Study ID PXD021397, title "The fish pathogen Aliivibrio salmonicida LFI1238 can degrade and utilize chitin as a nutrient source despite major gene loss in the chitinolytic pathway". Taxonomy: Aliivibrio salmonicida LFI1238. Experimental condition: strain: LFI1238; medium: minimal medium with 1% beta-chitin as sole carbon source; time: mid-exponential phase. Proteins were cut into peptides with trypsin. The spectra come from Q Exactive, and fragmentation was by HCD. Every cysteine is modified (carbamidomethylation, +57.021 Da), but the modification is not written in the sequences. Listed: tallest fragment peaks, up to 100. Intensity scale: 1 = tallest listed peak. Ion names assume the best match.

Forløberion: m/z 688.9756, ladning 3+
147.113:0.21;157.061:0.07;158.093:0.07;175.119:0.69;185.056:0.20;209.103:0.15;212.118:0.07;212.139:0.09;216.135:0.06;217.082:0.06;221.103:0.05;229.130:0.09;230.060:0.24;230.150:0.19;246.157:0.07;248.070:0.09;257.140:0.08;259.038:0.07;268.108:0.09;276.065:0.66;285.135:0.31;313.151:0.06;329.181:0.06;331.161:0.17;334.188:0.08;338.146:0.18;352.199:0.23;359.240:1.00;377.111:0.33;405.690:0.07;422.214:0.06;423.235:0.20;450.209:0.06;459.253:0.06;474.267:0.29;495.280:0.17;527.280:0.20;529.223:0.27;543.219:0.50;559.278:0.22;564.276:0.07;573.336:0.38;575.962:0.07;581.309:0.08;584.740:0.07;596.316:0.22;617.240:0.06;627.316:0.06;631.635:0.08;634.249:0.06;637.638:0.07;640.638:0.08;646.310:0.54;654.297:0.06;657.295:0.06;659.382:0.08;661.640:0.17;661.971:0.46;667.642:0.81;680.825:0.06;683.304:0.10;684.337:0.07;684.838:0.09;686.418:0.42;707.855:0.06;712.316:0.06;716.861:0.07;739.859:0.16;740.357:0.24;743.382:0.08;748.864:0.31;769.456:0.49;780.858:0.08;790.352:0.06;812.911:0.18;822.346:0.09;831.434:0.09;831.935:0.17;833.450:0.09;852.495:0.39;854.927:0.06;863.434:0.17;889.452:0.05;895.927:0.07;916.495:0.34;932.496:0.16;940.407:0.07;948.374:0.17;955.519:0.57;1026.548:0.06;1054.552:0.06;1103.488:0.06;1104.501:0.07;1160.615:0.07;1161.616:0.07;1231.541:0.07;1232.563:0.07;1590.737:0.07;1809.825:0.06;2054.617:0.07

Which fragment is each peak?
175.119 y(1), 246.157 y(2), 359.240 y(3), 474.267 y(4), 573.336 y(5), 686.418 y(6), 833.450 y(7), 559.278 y(9)++, 780.858 y(13)++, 276.065 b(2), 377.111 b(3), 634.249 b(5), 948.374 b(8), 543.219 b(9)++, 158.093 y(1)-NH3, 229.130 y(2)-NH3, 769.456 y(7)-CH4SO, 916.495 y(8)-CH4SO, 527.280 y(9)-CH4SO++, 748.864 y(13)-CH4SO++, 248.070 a(2), 667.642 p-CH4SO+++, 683.304 p-NH3+++, 338.146 internal AEH

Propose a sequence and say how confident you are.
CDTKENAEHM(ox)M(ox)LVDLAR (firm, 99%)

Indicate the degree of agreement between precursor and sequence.
Error -1.2 ppm vs. calculated m/z 688.9764.